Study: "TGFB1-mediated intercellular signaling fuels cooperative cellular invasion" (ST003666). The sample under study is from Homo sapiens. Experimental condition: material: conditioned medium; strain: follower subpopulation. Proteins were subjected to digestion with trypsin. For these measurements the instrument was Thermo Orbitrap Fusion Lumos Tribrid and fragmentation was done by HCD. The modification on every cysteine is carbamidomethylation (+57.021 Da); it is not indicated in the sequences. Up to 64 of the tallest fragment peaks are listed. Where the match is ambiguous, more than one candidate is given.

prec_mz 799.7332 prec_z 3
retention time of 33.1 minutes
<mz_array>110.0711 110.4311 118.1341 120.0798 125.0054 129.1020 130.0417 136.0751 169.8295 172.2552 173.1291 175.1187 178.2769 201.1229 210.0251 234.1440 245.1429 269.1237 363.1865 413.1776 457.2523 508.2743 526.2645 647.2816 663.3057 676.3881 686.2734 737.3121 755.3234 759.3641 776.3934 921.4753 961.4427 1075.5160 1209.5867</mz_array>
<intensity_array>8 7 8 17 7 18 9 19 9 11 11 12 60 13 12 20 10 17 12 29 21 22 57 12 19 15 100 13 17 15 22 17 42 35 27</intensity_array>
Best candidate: PGNPPAEIGQNISSNSSASILESK 90%
Formula: C100H165N29O39
Matched intensity: 32%
Cleavages seen: 9 of 23
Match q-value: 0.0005
From protein: Bifunctional glutamate/proline--tRNA ligase (EPRS1, P07814)
Neutral mass: 2396.178 Da
Matched peaks:
  1075.5160 b11
  1209.5867 y12
  508.2743 int. PPAEI
  776.3934 b8
  234.1440 y2
  663.3057 b7
  129.1020 y1-H2O
  269.1237 b3
  921.4753 y9
  759.3641 b8-NH3
  676.3881 y6
  363.1865 y3